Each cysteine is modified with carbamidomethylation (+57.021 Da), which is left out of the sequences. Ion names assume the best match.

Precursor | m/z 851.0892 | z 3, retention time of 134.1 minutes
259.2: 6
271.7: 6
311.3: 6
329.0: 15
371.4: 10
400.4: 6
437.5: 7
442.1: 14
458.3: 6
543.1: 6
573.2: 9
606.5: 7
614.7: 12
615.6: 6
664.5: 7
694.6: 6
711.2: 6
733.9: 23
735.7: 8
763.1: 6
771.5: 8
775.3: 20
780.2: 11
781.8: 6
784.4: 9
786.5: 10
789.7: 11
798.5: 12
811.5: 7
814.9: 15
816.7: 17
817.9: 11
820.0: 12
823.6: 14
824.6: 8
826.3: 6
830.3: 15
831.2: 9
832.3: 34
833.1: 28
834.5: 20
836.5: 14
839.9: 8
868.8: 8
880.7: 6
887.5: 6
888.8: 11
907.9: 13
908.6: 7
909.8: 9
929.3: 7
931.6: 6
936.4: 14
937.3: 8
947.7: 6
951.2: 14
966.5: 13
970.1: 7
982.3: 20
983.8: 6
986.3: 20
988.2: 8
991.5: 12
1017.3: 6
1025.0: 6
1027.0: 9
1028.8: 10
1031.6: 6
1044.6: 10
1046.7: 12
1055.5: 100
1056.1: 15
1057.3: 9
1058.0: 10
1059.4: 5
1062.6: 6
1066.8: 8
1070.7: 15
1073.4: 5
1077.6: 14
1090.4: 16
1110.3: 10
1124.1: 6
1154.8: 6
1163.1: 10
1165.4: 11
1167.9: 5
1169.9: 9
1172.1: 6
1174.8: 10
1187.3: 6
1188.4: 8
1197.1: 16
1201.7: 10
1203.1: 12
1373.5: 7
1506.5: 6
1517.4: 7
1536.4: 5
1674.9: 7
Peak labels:
m/z 329.0: b3
m/z 442.1: b4
m/z 775.3: b6 or y15++
m/z 830.3: b14++
m/z 832.3: y16++
m/z 888.8: y17++
m/z 982.3: y18++
m/z 988.2: b17++
m/z 991.5: y10
m/z 1031.6: b18++
m/z 1055.5: y19++
m/z 1073.4: b9
m/z 1174.8: b21++
m/z 1197.1: y22++
m/z 1203.1: b22++
First choice: [Carbamyl]-DLGIFWLNAAETWVDISSNTAGK
Probability correct: 40%

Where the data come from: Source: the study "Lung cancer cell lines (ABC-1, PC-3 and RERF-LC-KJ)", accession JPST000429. Organism: Homo sapiens. Sample details: strain: PC-3; material: cells; health: lung adenocarcinoma. Cleavage enzyme: trypsin. The peptide ions were fragmented by CID; the mass spectrometer was LTQ Orbitrap. Low-resolution MS/MS; allow 0.5 m/z on fragment masses.